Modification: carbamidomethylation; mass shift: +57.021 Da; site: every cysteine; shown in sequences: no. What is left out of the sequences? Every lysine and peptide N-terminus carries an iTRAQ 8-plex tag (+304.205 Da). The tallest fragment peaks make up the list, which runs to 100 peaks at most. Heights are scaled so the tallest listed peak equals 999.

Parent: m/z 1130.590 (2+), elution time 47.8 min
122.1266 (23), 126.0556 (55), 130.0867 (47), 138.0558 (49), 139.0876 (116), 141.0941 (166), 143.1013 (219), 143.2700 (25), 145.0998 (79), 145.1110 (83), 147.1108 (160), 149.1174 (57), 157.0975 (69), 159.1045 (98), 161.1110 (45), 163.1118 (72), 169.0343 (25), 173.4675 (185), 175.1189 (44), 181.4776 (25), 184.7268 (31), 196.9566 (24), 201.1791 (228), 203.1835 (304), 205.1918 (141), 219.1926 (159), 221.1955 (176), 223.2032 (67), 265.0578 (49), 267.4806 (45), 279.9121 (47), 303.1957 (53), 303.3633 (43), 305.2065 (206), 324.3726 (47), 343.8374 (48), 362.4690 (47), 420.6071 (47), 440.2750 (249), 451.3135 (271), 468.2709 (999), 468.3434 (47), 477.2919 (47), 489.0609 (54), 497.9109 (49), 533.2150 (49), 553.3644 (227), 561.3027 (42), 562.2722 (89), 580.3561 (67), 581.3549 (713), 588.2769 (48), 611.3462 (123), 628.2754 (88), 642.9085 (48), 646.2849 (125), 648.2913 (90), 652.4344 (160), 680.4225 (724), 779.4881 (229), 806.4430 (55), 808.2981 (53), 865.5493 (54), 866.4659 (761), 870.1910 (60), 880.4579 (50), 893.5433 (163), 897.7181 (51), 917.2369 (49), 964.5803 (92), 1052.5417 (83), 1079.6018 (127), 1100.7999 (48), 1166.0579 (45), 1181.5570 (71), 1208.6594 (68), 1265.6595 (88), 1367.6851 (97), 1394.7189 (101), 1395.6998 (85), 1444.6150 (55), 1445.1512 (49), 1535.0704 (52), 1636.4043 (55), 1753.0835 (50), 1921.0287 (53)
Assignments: 468.2709 is b1, 866.4659 is y5, 680.4225 is b3, 581.3549 is b2, 451.3135 is y1, 440.2750 is a1, 779.4881 is b4, 553.3644 is a2, 893.5433 is b5, 652.4344 is a3, 1079.6018 is b7, 611.3462 is y2, 1394.7189 is b10, 964.5803 is b6, 1265.6595 is b9, 1052.5417 is y7, 1181.5570 is y8, 1208.6594 is b8
First choice: YLVVNADEGEPGTCK (99%)
Modifications: only the fixed ones

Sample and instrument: The sample derives from Sus scrofa domesticus. Experimental condition: run type: fraction series; strain: Duroc x Landrace x Large White crossbred; material: longissimus dorsi skeletal muscle; multiplexed diets: control (1.31% lysine), lysine deficiency (0.83% lysine), lysine rescue, pooled reference; fraction: 8. Protein digestion was performed with trypsin. Instrument used: Orbitrap Fusion. Fragmentation used: HCD.